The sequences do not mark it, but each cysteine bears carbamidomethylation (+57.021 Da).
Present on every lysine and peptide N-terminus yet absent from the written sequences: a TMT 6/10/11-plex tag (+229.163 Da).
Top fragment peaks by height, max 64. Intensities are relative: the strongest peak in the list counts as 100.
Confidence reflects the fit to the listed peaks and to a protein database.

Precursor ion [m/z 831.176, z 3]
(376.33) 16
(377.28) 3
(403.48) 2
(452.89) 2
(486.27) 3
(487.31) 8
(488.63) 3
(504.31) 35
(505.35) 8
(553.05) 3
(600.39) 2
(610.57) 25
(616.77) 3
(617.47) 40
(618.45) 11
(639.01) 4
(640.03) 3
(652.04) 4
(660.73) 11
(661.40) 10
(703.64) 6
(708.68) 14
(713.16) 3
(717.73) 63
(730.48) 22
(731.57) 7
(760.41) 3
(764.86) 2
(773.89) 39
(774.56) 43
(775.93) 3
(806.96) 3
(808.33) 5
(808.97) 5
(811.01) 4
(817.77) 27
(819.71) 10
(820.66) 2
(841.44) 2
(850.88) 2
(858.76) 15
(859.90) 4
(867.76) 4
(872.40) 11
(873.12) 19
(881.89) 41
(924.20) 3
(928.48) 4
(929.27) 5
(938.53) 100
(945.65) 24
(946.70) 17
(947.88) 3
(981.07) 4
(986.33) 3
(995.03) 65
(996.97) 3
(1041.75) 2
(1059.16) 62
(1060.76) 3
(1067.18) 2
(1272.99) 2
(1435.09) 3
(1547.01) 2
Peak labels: 376.33 = y1, 377.28 = y1 M+1, 452.89 = b4(2+), 487.31 = y2-17, 504.31 = y2, 505.35 = y2 M+1, 553.05 = b6(2+), 600.39 = y3-17, 610.57 = b7(2+), 617.47 = y3, 618.45 = y3 M+1, 652.04 = b8-18(2+), 660.73 = b8(2+), 708.68 = b9-18(2+), 717.73 = b9(2+), 730.48 = y4, 731.57 = y4 M+1, 773.89 = b10(2+), 817.77 = b11(2+), 858.76 = y5, 859.90 = y5 M+1, 881.89 = b12(2+), 929.27 = b13-18(2+), 938.53 = b13(2+), 945.65 = y6, 946.70 = y6 M+1, 995.03 = b14(2+), 1272.99 = y9, 1547.01 = b10
Best candidate: KFAVAEDTLISQLIQK, 99%
Formula: C106[13C]12H198N23[15N]3O31 | Backbone bonds with an ion: 11 of 15 | Taxon: Paratrimastix pyriformis

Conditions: Taxonomy: Paratrimastix pyriformis. The sample: material: cells; tmt channels: differential centrifugation subcellular fractions (LOPIT). Digestion was done with trypsin. How were the spectra acquired? On Orbitrap Fusion, using CID. Fragments were measured at unit resolution, so match them within 0.5 m/z.